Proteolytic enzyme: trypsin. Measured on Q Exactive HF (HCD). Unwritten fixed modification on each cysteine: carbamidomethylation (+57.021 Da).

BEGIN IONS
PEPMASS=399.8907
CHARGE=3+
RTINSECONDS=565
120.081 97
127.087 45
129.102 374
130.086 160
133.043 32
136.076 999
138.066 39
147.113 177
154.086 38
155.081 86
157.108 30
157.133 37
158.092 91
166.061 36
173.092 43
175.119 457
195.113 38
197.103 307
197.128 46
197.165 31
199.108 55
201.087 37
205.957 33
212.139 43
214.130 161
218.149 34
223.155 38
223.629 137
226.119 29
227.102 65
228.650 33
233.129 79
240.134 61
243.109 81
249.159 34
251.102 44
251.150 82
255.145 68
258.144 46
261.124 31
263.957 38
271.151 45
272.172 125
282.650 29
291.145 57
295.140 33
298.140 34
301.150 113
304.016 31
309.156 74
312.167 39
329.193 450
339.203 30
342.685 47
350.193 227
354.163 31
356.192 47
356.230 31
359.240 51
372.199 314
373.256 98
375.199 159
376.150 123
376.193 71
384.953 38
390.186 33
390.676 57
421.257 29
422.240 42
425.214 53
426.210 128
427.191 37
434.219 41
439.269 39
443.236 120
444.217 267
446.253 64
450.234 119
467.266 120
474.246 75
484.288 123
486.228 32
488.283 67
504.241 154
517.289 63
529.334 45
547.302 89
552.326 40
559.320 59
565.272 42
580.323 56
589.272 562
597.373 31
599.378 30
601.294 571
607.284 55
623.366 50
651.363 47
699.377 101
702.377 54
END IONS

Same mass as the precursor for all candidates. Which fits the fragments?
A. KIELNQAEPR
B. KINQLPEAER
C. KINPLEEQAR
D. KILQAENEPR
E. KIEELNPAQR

B (KINQLPEAER). Matched b and y ions stand at 2 for A, 8 for B, 2 for C, 2 for D and 1 for E.

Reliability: very high
Labelled peaks:
ion	m/z
y1	175.119
y3	375.199
y4	504.241
y5	601.294
y5++	301.150
b3	356.230
b4	484.288
b5	597.373
y1-H2O	157.108
y1-NH3	158.092
y4-H2O	486.228
b3-NH3	339.203
b4-NH3	467.266
Likely co-fragmented peptide: GRPYDYNGPR/3 at m/z 398.86, with b2 214.130, y2 272.172, y3 329.193, y4 443.236, b4 474.246, b5 589.272